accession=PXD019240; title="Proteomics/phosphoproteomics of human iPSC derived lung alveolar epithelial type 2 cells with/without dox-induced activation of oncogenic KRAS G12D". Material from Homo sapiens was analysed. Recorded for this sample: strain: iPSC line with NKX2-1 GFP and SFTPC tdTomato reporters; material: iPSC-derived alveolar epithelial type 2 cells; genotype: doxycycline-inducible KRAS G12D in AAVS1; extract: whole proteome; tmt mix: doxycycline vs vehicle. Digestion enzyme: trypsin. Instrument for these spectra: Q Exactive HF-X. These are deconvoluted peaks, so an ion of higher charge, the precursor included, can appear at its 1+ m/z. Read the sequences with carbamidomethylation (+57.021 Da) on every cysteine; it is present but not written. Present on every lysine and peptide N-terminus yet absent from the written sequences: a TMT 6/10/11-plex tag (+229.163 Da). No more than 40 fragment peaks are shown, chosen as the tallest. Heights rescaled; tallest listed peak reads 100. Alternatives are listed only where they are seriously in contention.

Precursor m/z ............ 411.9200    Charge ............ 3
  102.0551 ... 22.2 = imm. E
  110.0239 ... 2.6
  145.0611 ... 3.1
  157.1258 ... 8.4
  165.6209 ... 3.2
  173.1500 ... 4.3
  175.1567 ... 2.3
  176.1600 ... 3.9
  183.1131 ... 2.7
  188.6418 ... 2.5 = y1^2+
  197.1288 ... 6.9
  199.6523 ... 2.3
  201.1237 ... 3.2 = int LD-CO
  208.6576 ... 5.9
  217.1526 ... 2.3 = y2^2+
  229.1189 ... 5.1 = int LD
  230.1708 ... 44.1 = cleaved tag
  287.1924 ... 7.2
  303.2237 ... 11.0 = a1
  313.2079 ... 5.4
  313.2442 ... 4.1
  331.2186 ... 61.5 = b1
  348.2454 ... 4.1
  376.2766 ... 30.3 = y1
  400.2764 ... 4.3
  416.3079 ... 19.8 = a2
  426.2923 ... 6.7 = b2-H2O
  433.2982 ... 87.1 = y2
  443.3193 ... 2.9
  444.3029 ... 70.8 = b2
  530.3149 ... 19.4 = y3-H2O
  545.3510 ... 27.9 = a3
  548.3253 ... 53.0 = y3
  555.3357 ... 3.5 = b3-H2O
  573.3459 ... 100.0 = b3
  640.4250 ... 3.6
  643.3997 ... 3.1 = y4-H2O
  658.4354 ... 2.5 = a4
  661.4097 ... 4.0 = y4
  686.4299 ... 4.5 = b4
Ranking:
#1 TIELDGK | very strong
Mods: only the fixed ones
Chemical formula: C49[13C]8H98N10[15N]2O17
Calculated monoisotopic mass: 1232.7382 Da
Backbone bonds with an ion: 6 of 6
Residues whose order the peaks leave open: none